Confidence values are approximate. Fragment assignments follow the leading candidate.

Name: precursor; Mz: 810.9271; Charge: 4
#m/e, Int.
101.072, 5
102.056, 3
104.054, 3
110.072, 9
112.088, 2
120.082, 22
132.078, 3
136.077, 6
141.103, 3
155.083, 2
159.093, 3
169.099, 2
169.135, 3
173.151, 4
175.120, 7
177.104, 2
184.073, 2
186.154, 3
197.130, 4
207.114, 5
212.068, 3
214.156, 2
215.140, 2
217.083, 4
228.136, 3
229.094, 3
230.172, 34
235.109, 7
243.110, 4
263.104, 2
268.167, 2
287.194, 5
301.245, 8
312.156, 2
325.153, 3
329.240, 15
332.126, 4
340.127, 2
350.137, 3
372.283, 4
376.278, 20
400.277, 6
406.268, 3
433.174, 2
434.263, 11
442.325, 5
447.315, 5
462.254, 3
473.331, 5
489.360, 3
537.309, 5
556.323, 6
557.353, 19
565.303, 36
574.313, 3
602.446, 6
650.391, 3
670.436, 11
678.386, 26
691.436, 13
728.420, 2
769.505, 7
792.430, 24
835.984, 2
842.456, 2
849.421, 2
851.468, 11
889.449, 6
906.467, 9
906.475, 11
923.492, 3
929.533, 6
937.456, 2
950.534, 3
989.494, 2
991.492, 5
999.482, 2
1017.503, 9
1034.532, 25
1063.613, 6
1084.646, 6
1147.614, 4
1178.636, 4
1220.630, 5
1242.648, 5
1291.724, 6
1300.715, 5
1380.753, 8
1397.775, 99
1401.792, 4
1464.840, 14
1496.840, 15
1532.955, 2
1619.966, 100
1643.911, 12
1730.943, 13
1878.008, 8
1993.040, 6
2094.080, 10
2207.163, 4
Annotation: y1 = 175.12 | y5 = 556.32 | y8 = 1084.65 | y10 = 1300.72 | y11 = 1397.78 | y12 = 1496.84 | y13 = 1643.91 | y14 = 1730.94 | y15 = 1878.01 | y16 = 1993.04 | y17 = 2094.08 | y18 = 2207.16 | b1 = 287.19 | b2 = 434.26 | b3 = 565.30 | b4 = 678.39 | b5 = 792.43 | b6 = 906.47 | b7 = 1034.53 | b8 = 1147.61 | y11-NH3 = 1380.75 | b6-NH3 = 889.45 | b7-NH3 = 1017.50 | a2 = 406.27 | a3 = 537.31 | a4 = 650.39 | int(VP-CO) = 169.14 | int(VP) = 197.13 | int(FS-CO) = 207.11 | int(LT) = 215.14 | int(TD) = 217.08 | int(LN) = 228.14 | int(NN) = 229.09 | int(FS) = 235.11 | int(NQ) = 243.11 | int(DF) = 263.10 | int(PVA) = 268.17 | int(DFS-H2O) = 332.13 | int(DFS) = 350.14 | int(PSENGK[+229.1629]) = 842.46 | Q immonium = 101.07 | E immonium = 102.06 | M immonium = 104.05 | R-NH3 immonium = 112.09 | F immonium = 120.08 | whole tag = 230.17
Leading candidate: [+229.1629]-GFMLNNQLTDFSFVPSENGK[+229.1629]PVANR [0.99]
Calculated mass: 3239.6803 Da
Bonds covered: 18 of 24
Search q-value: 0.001
Organism: Cupriavidus necator
Stretches of unproven order: S16-E17, N18-K20, P21-N24

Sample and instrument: Sampled organism(s): Cupriavidus necator H16. The sample: strain: H16; material: cells. Proteins were subjected to digestion with trypsin. Instrument of acquisition: Q Exactive. Charge deconvolution was applied to those fragments whose charge was readable.